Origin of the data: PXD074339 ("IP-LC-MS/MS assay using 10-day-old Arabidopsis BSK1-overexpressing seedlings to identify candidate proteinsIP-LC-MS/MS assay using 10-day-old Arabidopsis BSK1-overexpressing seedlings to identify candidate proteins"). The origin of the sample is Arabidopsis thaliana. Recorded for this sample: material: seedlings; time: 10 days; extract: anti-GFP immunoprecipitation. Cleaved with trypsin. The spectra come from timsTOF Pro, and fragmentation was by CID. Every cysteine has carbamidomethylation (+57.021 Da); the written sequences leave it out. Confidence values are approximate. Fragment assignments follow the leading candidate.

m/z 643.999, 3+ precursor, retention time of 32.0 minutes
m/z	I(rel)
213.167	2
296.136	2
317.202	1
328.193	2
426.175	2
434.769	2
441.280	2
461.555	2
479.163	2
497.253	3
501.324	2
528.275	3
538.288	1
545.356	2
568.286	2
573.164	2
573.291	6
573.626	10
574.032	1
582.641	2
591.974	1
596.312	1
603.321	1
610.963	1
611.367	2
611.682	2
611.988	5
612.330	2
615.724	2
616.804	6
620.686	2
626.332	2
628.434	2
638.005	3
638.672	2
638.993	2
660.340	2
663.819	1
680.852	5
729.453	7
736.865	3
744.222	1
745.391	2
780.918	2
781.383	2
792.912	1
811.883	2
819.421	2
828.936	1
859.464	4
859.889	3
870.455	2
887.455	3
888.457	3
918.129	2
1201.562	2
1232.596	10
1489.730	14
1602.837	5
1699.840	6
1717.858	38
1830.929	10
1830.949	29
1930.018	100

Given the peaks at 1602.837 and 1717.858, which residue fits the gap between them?
The observed gap, 115.021, agrees with the residue mass of aspartate (D), 115.027.

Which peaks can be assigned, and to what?
b(2) = 213.167, b(3) = 328.193, b(4) = 441.280, y(4) = 501.324, y(9)-NH3++ = 528.275, y(14)+++ = 573.291, y(14)+++ isotope = 573.626, y(10)++ = 616.804, precursor-H2O+++ = 638.005, y(11)++ = 680.852, y(6) = 729.453, y(12)-NH3++ = 736.865, y(13)-H2O++ = 792.912, b(10) = 1201.562, y(10) = 1232.596, y(12) = 1489.730, y(13) = 1602.837, y(14)-H2O = 1699.840, y(14) = 1717.858, y(15) = 1830.929, precursor = 1930.018

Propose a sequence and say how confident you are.
VLDLEKCNNDLDGIRR, probability 0.99